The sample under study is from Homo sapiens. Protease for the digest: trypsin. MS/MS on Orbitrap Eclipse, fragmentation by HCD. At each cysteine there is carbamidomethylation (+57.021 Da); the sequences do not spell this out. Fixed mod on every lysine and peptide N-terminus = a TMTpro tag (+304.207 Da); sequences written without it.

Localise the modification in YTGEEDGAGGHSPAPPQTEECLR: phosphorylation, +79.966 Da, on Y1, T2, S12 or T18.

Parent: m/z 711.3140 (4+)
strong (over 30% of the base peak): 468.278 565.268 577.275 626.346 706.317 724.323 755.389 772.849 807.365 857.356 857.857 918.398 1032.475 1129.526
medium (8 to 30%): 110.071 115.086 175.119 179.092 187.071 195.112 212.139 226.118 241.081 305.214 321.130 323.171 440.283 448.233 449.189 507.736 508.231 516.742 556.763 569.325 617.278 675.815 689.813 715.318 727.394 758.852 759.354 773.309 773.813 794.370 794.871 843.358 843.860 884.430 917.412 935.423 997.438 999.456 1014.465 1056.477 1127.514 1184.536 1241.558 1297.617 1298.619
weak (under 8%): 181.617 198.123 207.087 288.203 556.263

S12 accounts for y9++ at 565.268, y6 at 807.365 and y8 at 1032.475, which T18 cannot do. S12 fits b2 at 569.325, b3 at 626.346 and b4 at 755.389; the alternative, T2, fails to. A fit to b1 at 468.278, b3 at 626.346 and b4 at 755.389 is obtained with S12 and not with Y1. Assigned site S12: YTGEEDGAGGHS[Phospho]PAPPQTEECLR.

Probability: 0.99
Matched peaks:
m/z 724.323: b12-H3PO4++
m/z 807.365: y6
m/z 1032.475: y8
m/z 565.268: y9++
m/z 755.389: b4
m/z 468.278: b1
m/z 626.346: b3
m/z 577.275: y4
m/z 706.317: y5
m/z 857.857: b14++ iso1
m/z 772.849: b13-H3PO4++
m/z 918.398: y7-NH3
m/z 1129.526: y9
m/z 857.356: b14++
m/z 569.325: b2
m/z 110.071: immonium H
m/z 935.423: y7
m/z 516.742: y8++
m/z 448.233: y3
m/z 226.118: internal PQ
m/z 175.119: y1
m/z 999.456: b6
m/z 1241.558: b10
m/z 323.171: internal PPQ
m/z 773.813: b12++ iso1
m/z 689.813: b11++
m/z 773.309: b12++
m/z 1127.514: b8
m/z 508.231: y8-NH3++
m/z 884.430: b5
m/z 1014.465: y8-H2O
m/z 305.214: cleaved tag
m/z 1298.619: y11 iso1
m/z 1056.477: b7
m/z 917.412: y7-H2O
m/z 195.112: internal PP
m/z 727.394: a4
m/z 1184.536: b9
m/z 440.283: a1
m/z 507.736: y8-H2O++
m/z 187.071: internal GE
m/z 1297.617: y11
m/z 556.763: y9-H2O++ iso1
m/z 556.263: y9-H2O++
m/z 288.203: y2
m/z 198.123: internal PQ-CO